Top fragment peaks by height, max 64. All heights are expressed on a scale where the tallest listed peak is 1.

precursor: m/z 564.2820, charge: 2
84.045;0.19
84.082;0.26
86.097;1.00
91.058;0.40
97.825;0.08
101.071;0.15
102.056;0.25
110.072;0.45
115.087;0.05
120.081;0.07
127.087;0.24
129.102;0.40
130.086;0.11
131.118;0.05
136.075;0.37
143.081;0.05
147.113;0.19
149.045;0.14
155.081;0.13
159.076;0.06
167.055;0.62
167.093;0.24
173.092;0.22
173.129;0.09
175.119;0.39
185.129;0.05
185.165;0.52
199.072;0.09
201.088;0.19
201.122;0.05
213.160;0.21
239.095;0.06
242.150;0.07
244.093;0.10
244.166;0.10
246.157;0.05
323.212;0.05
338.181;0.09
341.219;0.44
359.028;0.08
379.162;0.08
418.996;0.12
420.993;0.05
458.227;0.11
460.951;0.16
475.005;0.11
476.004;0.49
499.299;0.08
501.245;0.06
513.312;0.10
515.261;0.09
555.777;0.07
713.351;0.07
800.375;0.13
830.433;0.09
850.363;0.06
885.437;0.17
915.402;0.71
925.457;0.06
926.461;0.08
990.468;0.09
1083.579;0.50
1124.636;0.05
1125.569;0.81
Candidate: LVDSDEQPPK
Estimated confidence: 99%
Modified residues: none
Chemical formula: C48H78N12O19
Calculated monoisotopic mass: 1126.5506 Da
Precursor mass error: -1.0 ppm
Cleavages seen: 6 of 9
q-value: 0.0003
Precursor neutral mass: 1126.549 Da
Residues whose order the peaks leave open: L1-V2, D5-Q7
Ion assignments: y1 +K = 147.113, y2 +P = 244.166, y3 +P = 341.219, y6 +DEQ = 713.351, y7 +S = 800.375, y8 +D = 915.402, b2 +LV = 213.160, y1-H2O = 129.102, y1-NH3 = 130.086, a2 = 185.165, precursor-NH3++ = 555.777, Imm-E-H2O = 84.045, Imm-K-NH3 = 84.082, Imm-L/I = 86.097, Imm-Q = 101.071, Imm-E = 102.056

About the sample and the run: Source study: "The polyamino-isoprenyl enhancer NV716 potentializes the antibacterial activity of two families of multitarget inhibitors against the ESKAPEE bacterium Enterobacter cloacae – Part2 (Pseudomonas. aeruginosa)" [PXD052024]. The sample comes from Pseudomonas aeruginosa BWHPSA046. Experimental condition: strain: PAO1; material: total cell lysate; extract: streptavidin enrichment of desthiobiotin-clicked proteins. Cleavage enzyme: trypsin. The spectra were recorded on Q Exactive Plus. Processing: isotope clusters collapsed and converted to charge 1; other peaks left as measured.